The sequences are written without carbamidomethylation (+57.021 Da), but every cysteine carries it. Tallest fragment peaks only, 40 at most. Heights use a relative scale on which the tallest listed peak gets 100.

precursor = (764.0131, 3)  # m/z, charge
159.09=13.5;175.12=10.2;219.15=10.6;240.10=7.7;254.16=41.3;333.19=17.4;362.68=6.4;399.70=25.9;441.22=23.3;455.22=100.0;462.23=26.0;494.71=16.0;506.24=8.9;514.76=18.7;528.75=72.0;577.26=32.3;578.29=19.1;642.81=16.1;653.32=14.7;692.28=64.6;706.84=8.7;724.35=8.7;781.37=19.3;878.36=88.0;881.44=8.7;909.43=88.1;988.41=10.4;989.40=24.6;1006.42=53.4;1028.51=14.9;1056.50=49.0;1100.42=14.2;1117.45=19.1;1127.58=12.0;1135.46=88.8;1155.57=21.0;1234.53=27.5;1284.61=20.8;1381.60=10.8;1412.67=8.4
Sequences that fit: {"RPHFDAGQFVEQWDDESAR": "99%"}
Formula: C100H140N30O33
Calculated monoisotopic mass: 2289.0199 Da
Mass error: -1.1 ppm
Backbone bonds with an ion: 14 of 18
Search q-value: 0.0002
Protein: Uptake hydrogenase small subunit (EHO51_17475, A0A3G8MA28)
Measured neutral mass: 2289.017 Da
Residues the ladder does not order: R1-P2, H3-D5, S17-A18
Ions assigned:
immonium W: 159.09
y1: 175.12
b2: 254.16
y3: 333.19
b6^2: 362.68
b8^2: 455.22
y4: 462.23
y8-18^2: 494.71
b9^2: 528.75
y5: 577.26
b10^2: 578.29
b11^2: 642.81
b5: 653.32
y6: 692.28
b12^2: 706.84
b6: 724.35
b7: 781.37
y7: 878.36
a8: 881.44
b8: 909.43
y8-18: 988.41
y8-17: 989.40
y8: 1006.42
a9: 1028.51
b9: 1056.50
y9-18: 1117.45
a10: 1127.58
y9: 1135.46
b10: 1155.57
y10: 1234.53
b11: 1284.61
y11: 1381.60
b12: 1412.67

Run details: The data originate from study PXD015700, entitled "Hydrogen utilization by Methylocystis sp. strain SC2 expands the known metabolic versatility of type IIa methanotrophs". This one is from Methylocystis hydrogenophila. Cell pellets lysed by sonication in 2% sodium deoxycholate with TCEP at 95 °C, alkylated with iodoacetamide, digested with LysC and trypsin, SDC removed with TFA, C18 desalted; label-free LC-MS/MS on Q Exactive. Sample details: strain: SC2; material: cells. The peptides result from digestion with trypsin. For these measurements the instrument was Q Exactive.